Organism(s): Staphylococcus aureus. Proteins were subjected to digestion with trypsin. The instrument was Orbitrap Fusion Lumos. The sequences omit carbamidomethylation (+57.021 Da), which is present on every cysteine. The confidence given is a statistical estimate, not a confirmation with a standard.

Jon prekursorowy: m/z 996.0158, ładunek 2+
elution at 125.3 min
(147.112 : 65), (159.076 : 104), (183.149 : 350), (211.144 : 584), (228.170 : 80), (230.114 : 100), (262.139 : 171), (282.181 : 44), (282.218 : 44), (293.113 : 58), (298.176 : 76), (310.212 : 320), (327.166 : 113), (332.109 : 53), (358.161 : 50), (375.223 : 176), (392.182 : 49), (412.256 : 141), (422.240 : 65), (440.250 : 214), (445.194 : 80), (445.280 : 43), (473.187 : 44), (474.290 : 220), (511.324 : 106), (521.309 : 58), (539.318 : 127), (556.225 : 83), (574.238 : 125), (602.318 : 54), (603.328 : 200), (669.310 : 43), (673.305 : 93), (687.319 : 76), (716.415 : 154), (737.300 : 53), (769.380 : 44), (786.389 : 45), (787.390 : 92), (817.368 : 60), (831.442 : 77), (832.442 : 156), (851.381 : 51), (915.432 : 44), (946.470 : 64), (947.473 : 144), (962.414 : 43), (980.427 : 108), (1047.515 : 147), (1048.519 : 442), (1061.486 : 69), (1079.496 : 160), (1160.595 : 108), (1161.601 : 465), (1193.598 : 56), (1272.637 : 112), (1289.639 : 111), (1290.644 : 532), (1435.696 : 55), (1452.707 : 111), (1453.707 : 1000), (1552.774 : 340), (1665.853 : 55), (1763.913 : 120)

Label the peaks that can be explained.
[(147.112, "y1+ +K"), (262.139, "y2+ +D"), (375.223, "y3+ +I"), (474.290, "y4+ +V"), (603.328, "y5+ +E"), (716.415, "y6+ +L"), (831.442, "y7+ +D"), (946.470, "y8+ +D"), (1047.515, "y9+ +T"), (1289.639, "y11+ +EL"), (1452.707, "y12+ +Y"), (159.076, "b2+ +TG"), (230.114, "b3+ +A"), (327.166, "b4+ +P"), (440.250, "b5+ +L"), (539.318, "b6+ +V"), (1160.595, "b11+"), (1435.696, "y12-NH3+"), (422.240, "b5-H2O+"), (521.309, "b6-H2O+"), (412.256, "a5+"), (511.324, "a6+"), (282.181, "int(APL)"), (310.212, "int(PLV)"), (332.109, "int(TDD)"), (358.161, "int(DLE)"), (392.182, "int(VYE)"), (445.194, "int(LTDD)"), (473.187, "int(DDLE)"), (602.318, "int(PLVYE)")]

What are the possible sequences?
TGAPLVYELTDDLEVIDK, 99%

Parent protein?
2,3-bisphosphoglycerate-dependent phosphoglycerate mutase (gpmA, P65708), residues 208 to 225.

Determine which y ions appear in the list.
y1, y2, y3, y4, y5, y6, y7, y8, y9, y11 and y12.

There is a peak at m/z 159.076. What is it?
The m/z 159.076 peak is b2+, meaning the first 2 residues (TG), charge 1+.